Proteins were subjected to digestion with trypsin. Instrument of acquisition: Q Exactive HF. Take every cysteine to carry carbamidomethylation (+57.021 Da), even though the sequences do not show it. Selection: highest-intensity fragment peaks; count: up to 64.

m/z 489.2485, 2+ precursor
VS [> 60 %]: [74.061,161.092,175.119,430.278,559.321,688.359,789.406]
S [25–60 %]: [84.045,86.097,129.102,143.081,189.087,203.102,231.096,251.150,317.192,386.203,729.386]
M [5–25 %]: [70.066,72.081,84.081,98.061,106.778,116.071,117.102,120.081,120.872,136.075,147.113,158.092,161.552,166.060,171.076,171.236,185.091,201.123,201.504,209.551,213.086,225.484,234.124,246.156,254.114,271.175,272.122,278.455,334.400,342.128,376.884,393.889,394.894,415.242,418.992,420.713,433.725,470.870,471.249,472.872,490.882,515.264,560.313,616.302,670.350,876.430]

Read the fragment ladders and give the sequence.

For the precursor at m/z 489.2485 in charge state 2+, the neutral mass is 976.482 Da.

We read the y series from the C-terminus, starting from water plus a proton (19.018):
y1 175.119: +156.101 = R
y2 246.156: +71.037 = A
y3 317.192: +71.036 = A
y4 430.278: +113.086 = L/I
y5 559.321: +129.043 = E
y6 688.359: +129.038 = E
y7 789.406: +101.047 = T
y8 876.430: +87.024 = S
The gap from the last y ion to the whole peptide (MH+) is 101.06, which corresponds to T

Sequence matched: TSTEEIAAR (theoretical mass 976.483 Da). Telling L from I takes more than these masses.

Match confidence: 0.99
Explained peaks: 559.321 = y5 | 161.092 = a2 | 74.061 = a1 | 688.359 = y6 | 789.406 = y7 | 175.119 = y1 | 430.278 = y4 | 189.087 = b2 | 317.192 = y3 | 386.203 = y7-H2O++ | 86.097 = imm(L/I) | 143.081 = int AA | 231.096 = int TE | 203.102 = int TE-CO | 84.045 = imm(E-H2O) | 272.122 = b3-H2O | 171.076 = b2-H2O | 213.086 = int TE-H2O | 246.156 = y2 | 158.092 = y1-NH3 | 670.350 = y6-H2O | 876.430 = y8